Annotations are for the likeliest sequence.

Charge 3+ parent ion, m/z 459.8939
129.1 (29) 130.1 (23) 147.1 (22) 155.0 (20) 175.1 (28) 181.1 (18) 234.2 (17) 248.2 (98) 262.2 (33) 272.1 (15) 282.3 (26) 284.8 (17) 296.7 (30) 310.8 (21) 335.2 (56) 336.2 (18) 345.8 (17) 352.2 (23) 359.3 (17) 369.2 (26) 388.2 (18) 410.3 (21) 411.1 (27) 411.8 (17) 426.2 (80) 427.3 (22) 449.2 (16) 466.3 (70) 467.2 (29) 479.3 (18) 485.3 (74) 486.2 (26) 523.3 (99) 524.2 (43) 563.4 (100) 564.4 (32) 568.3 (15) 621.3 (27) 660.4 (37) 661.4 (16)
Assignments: {"129.1": "a1", "175.1": "y1", "262.2": "b5-98^2", "272.1": "y2", "282.3": "y5^2", "310.8": "b6-98^2", "352.2": "y3-17", "359.3": "b7-98^2", "369.2": "y3", "426.2": "b4-98", "449.2": "y4-17", "466.3": "y4", "467.2": "y4 13C", "523.3": "b5-98", "563.4": "y5", "564.4": "y5 13C", "621.3": "b5", "660.4": "y6", "661.4": "y6 13C"}
Best candidate: REGT[Phospho]PPPPPPPR
Assignment confidence: almost certain, 99%
Other candidates: none
Mods: phosphorylation on T4
Monoisotopic mass: 1376.6602 Da
Precursor error: -0.2 ppm
Cleavages seen: 7 of 11
From protein: Nuclear receptor corepressor 2 (Ncor2, Q9WU42)
Location: 1347-1358
Observed mass: 1376.660 Da

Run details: Taxonomy: Mus musculus. Instrument of acquisition: Orbitrap Fusion Lumos. Fragment masses are of low resolution, good to about 0.5 m/z.